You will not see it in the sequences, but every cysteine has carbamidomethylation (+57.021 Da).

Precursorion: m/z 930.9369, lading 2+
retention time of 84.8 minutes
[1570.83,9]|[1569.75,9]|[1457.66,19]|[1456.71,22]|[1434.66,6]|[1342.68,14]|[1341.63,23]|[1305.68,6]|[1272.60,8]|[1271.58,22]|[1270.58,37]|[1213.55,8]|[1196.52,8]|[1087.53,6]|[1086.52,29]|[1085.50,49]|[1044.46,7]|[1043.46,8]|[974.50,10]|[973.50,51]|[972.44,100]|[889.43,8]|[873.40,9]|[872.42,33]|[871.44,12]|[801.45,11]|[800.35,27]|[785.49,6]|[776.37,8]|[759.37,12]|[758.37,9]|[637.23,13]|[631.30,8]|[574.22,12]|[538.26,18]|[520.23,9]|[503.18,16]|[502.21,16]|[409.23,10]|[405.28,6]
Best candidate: QYIDAGQIGDYVEFDK, very high, 99%
Chemical formula: C84H121N19O29; Calculated mass: 1859.8578 Da; Intensity explained: 92%; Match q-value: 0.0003; Measured neutral mass: 1859.859 Da; Order not shown by the fragments: Q1-Y2, G9-D10, F14-K16
Interpreted peaks: 972.44 [y8], 973.50 [y8 isotope], 1085.50 [y9], 1270.58 [y11], 872.42 [b8-NH3], 1086.52 [y9 isotope], 800.35 [y6], 1341.63 [y12], 1271.58 [y11 isotope], 1456.71 [y13], 1457.66 [y13 isotope], 538.26 [y4], 502.21 [b4-H2O], 1342.68 [y12 isotope], 637.23 [y5], 574.22 [b5-NH3], 871.44 [b8-H2O], 759.37 [b7-NH3], 801.45 [y6 isotope], 409.23 [y3], 873.40 [b8-NH3 isotope], 758.37 [b7-H2O], 1570.83 [y14 isotope], 520.23 [b4], 1569.75 [y14], 889.43 [b8], 776.37 [b7], 1213.55 [y10], 1043.46 [b10-H2O], 631.30 [b6-NH3], 1434.66 [b13-H2O], 1305.68 [b12-H2O], 405.28 [b3], 785.49 [y14 2+]

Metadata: The study's record names Mesomycoplasma hyopneumoniae 232 and Mycoplasma feriruminatoris. Experimental condition: strain: 232; material: cells; medium: Hayflick medium without glucose with 0.5% sodium pyruvate; time: 48 h growth. Proteolytic enzyme: trypsin. Which instrument and fragmentation? LTQ Orbitrap Velos and CID. Fragment m/z values are accurate only to about 0.5.